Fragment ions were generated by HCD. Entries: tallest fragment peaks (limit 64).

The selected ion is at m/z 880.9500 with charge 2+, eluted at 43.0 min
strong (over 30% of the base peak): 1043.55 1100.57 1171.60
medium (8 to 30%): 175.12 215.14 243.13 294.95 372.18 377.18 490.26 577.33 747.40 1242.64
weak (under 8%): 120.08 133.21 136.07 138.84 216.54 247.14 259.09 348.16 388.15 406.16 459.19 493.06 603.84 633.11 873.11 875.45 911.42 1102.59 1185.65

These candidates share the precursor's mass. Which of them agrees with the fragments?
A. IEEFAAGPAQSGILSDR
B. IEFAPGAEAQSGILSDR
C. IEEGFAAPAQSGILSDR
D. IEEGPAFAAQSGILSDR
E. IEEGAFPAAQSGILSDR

Result: A, IEEFAAGPAQSGILSDR. Per candidate, the matched b and y ions number 11 for A, 6 for B, 8 for C, 7 for D and 7 for E.

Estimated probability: 90%
What each peak is: 120.08 = imm(F); 175.12 = y1; 215.14 = a2; 243.13 = b2; 259.09 = int. EE; 348.16 = int. EFA; 372.18 = b3; 377.18 = y3; 388.15 = int. EEF-H2O; 406.16 = int. EEF; 490.26 = y4; 747.40 = y7; 875.45 = y8; 1043.55 = y10; 1100.57 = y11; 1171.60 = y12; 1242.64 = y13